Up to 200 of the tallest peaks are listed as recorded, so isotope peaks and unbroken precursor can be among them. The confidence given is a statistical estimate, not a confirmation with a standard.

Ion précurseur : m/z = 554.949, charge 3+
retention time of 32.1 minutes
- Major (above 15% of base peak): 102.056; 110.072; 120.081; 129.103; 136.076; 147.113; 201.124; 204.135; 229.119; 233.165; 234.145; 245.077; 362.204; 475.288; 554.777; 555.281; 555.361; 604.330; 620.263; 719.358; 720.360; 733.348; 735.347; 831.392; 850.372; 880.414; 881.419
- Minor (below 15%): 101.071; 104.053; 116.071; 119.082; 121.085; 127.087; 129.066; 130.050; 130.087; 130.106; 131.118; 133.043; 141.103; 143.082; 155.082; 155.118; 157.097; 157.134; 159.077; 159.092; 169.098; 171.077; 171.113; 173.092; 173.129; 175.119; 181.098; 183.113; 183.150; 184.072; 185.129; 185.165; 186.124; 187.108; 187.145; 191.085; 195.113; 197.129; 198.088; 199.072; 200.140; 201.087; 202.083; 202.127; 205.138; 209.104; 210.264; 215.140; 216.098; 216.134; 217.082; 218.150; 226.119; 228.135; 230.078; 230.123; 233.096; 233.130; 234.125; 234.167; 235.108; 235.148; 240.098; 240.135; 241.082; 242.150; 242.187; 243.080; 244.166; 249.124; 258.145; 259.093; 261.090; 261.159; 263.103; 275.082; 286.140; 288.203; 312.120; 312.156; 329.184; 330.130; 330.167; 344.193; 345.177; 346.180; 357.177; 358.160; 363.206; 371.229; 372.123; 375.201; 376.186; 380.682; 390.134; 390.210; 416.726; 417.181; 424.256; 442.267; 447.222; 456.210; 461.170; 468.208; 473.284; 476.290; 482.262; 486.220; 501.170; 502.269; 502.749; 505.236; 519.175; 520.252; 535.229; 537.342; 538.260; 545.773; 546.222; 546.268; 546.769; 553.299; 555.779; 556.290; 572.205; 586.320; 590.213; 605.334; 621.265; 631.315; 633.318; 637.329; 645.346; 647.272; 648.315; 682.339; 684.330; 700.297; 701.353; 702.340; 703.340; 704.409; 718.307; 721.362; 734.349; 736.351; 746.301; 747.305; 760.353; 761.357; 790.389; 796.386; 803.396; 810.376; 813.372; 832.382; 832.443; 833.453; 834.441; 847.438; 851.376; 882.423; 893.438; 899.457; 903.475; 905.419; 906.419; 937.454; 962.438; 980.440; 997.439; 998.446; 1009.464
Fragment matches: 101.071 imm. Q, 102.056 imm. E, 104.053 imm. M, 129.103 y1-H2O, 130.087 y1-NH3, 130.106 y1-H2O M+1, 147.113 y1, 173.092 y3-NH3++, 216.134 y2-H2O, 234.145 y2, 235.148 y2 M+1, 242.187 b2, 312.120 internal EEA-H2O, 329.184 internal LQS, 330.130 internal EEA, 344.193 y3-H2O, 345.177 y3-NH3, 346.180 y3-NH3 M+1, 358.160 internal LN[Deamidated]E, 362.204 y3, 363.206 y3 M+1, 371.229 b3, 372.123 internal EME-H2O, 380.682 b6++, 390.134 internal EME, 416.726 y7++, 461.170 internal MEEA, 475.288 y4, 476.290 y4 M+1, 486.220 internal N[Deamidated]ELQ, 502.269 b4, 519.175 internal EMEE, 586.320 y5-H2O, 604.330 y5, 605.334 y5 M+1, 631.315 b5, 701.353 y6-H2O, 719.358 y6, 720.360 y6 M+1, 721.362 y6 M+2, 760.353 b6, 761.357 b6 M+1, 803.396 a7, 831.392 b7, 832.443 y7, 833.453 y7 M+1, 903.475 y8
What it could be:
1. IKEMEEALN[Deamidated]ELQSK (confidence 99%)
Modified residues: deamidation on N9
Share of listed intensity explained: 34%
Cleavages seen: 12 of 13
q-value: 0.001
Observed mass: 1661.825 Da
Residues the ladder does not order: I1-K2

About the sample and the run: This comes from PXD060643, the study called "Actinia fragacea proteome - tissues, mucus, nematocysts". Origin (species): Actinia fragacea. Experimental condition: extract: SDT buffer protein extract, trypsin digest. The digestion used trypsin. Fragmentation by HCD; spectra measured on Q Exactive HF.